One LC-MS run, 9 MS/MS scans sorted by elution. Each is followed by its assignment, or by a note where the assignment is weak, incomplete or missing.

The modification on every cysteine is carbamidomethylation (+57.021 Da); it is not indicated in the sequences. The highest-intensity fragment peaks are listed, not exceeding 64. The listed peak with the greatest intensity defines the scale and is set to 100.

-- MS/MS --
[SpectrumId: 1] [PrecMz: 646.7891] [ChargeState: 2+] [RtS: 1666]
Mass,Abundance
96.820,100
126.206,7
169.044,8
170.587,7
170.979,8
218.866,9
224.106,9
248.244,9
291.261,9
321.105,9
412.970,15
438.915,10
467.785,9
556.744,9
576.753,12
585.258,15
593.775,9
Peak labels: -
Candidate: none found

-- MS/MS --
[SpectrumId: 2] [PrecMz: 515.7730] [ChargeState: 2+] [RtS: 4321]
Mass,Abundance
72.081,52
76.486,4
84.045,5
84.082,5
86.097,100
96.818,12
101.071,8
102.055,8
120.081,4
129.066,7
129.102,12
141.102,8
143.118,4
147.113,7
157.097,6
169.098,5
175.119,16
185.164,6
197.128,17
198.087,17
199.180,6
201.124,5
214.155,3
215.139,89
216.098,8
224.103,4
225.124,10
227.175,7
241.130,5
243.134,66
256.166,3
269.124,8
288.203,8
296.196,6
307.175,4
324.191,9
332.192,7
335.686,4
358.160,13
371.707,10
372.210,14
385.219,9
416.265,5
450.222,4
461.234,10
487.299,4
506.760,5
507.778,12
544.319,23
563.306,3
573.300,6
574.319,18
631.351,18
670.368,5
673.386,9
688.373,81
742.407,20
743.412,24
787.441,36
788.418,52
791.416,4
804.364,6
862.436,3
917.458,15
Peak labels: immonium V 72.081, immonium L/I 86.097, y(1)+ 175.119, a(2)+ 199.180, b(2)+ 227.175, y(6)-H2O++ 358.160, y(8)-H2O++ 450.222, parent-H2O++ 506.760, y(5)+ 573.300, y(7)+ 804.364, y(8)+ 917.458
Candidate: LLACPVSDR
Conf.: very low, 30%
Lower-ranked matches: none in contention

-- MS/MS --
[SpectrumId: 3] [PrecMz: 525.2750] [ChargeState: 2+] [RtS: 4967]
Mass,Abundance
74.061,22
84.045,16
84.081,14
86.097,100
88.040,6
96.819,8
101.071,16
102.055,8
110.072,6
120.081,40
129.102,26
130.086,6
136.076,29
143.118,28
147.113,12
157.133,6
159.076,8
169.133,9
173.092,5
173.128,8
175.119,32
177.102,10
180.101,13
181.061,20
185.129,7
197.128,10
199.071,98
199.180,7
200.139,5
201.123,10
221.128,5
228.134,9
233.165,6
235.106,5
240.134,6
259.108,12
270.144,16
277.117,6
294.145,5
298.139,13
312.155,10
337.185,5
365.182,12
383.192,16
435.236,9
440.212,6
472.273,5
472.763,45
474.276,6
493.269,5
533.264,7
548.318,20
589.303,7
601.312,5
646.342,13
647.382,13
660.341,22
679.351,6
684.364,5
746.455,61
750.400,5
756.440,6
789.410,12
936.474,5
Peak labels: -
Candidate: no reliable match

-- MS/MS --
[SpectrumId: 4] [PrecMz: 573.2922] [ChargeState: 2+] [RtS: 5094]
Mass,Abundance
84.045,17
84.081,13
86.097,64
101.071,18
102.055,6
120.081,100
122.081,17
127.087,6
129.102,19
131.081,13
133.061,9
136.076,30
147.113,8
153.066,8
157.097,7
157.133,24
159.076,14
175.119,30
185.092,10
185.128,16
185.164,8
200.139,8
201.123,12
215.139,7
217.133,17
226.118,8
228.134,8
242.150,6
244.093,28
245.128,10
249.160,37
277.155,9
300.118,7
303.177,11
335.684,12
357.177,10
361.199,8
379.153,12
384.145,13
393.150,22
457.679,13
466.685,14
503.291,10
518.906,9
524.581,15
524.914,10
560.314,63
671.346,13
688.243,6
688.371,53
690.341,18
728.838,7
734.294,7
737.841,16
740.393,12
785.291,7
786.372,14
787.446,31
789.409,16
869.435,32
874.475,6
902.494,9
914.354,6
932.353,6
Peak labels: immonium E-H2O 84.045, immonium L/I 86.097, immonium Q 101.071, immonium E 102.055, y(1)+ 175.119, b(2)+ 244.093, b(3)+ 357.177, y(6)+ 690.341, y(7)+ 789.409, y(8)+ 902.494
Candidate: DQLVEATVDR
Conf.: low, 50%
Lower-ranked matches: none in contention

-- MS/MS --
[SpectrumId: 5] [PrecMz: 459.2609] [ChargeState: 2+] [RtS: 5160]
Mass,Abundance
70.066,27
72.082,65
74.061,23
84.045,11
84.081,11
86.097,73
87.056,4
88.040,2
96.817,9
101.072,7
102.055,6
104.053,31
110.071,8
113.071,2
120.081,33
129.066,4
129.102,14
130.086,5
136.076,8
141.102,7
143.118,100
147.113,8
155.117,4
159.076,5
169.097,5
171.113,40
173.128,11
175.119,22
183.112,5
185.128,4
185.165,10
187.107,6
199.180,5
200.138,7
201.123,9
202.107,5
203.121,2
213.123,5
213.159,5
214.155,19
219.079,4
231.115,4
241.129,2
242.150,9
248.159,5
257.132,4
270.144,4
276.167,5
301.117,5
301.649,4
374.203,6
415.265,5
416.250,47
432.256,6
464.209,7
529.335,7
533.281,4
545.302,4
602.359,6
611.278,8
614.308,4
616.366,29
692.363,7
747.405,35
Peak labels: immonium P 70.066, immonium V 72.082, immonium T 74.061, immonium K-NH3 84.081, immonium L/I 86.097, immonium M 104.053, y(1)-H2O+ 129.102, y(1)-NH3+ 130.086, internal PA-CO 141.102, a(2)+ 143.118, y(1)+ 147.113, internal PA 169.097, b(2)+ 171.113, internal SL-CO 173.128, internal SL-H2O 183.112, internal SL 201.123, internal VM-CO 203.121, internal MS 219.079, internal VM 231.115, y(2)+ 248.159, internal PAT 270.144, y(7)++ 374.203, y(4)+ 416.250, y(5)+ 529.335, y(6)+ 616.366, y(7)+ 747.405
Candidate: AVMSLPATK
Conf.: fairly high, 90%
Lower-ranked matches: none in contention
Calculated monoisotopic mass: 916.5052 Da | Cleavages seen: 6 of 8

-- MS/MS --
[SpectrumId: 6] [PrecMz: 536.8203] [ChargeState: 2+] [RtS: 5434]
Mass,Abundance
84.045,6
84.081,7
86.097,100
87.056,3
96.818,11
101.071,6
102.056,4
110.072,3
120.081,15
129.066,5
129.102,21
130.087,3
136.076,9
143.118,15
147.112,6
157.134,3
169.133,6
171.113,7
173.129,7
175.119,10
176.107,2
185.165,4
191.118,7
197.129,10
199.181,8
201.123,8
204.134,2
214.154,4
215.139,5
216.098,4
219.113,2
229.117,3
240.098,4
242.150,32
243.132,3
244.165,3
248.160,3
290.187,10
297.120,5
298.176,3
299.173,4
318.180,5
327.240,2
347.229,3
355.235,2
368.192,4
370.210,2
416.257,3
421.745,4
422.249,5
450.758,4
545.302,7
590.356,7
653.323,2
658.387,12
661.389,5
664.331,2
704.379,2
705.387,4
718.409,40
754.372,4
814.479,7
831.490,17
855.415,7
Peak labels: immonium K-NH3 84.081, immonium L/I 86.097, a(2)+ 101.071, b(2)+ 129.066, y(1)-H2O+ 129.102, y(1)-NH3+ 130.087, internal IG-CO 143.118, y(1)+ 147.112, internal IG 171.113, internal VT-CO 173.129, internal VT 201.123, a(3)+ 214.154, internal AGS 216.098, b(3)+ 242.150, y(2)+ 248.160, internal IGAG 299.173, a(4)+ 327.240, y(3)+ 347.229, b(4)+ 355.235, y(9)++ 416.257, y(6)+ 590.356, y(7)+ 661.389, y(8)+ 718.409, y(9)-NH3+ 814.479, y(9)+ 831.490
Candidate: GAIIGAGSVVTK
Conf.: fairly high, 95%
Lower-ranked matches: none in contention
Calculated monoisotopic mass: 1071.6288 Da | Cleavages seen: 8 of 11

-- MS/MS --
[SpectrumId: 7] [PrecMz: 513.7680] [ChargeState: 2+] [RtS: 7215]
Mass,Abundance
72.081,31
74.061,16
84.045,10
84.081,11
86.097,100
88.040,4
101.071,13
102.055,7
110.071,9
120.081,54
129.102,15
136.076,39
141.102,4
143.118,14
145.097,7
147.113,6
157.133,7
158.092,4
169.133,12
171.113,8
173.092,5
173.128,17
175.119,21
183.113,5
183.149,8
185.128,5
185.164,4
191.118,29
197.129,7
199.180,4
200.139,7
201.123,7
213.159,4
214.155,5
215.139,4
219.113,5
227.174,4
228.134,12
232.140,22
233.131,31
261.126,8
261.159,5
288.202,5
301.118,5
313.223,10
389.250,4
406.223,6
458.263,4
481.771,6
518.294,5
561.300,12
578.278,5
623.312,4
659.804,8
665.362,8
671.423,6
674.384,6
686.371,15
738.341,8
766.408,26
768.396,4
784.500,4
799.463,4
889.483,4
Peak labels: -
Candidate: no confident match

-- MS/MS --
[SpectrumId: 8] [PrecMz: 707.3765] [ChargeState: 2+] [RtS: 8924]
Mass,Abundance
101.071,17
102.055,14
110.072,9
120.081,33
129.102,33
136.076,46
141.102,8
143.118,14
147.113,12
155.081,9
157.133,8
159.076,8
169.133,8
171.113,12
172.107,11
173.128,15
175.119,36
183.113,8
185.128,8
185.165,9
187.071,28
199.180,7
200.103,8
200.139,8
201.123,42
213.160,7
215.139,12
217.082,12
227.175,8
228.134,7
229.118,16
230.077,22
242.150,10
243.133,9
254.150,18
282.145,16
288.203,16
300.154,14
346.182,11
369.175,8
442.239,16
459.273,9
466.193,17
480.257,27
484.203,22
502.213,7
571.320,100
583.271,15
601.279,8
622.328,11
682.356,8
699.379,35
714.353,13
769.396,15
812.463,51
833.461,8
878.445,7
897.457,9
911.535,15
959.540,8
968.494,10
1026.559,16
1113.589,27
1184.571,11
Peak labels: -
Candidate: unidentified

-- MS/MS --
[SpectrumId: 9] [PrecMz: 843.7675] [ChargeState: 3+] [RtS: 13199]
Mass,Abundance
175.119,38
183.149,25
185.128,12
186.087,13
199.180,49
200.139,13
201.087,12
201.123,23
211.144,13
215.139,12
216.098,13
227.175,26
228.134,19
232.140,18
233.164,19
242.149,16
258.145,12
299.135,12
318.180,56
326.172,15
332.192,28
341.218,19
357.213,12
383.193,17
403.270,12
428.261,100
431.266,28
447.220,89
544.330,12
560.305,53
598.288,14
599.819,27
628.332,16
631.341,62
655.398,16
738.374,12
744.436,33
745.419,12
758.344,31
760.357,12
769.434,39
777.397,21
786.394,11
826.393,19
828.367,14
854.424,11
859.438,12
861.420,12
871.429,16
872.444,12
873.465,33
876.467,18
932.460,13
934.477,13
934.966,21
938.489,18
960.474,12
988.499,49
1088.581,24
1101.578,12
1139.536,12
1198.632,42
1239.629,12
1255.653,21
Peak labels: -
Candidate: no reliable match

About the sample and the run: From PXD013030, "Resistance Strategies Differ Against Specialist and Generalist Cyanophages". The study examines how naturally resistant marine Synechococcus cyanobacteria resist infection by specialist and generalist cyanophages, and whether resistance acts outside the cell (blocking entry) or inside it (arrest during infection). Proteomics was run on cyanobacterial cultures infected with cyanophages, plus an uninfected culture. Recorded for this sample: organism: Synechococcus; treatment: cyanophage infection. Cleavage enzyme: trypsin. Acquisition details: instrument Q Exactive, fragmentation HCD.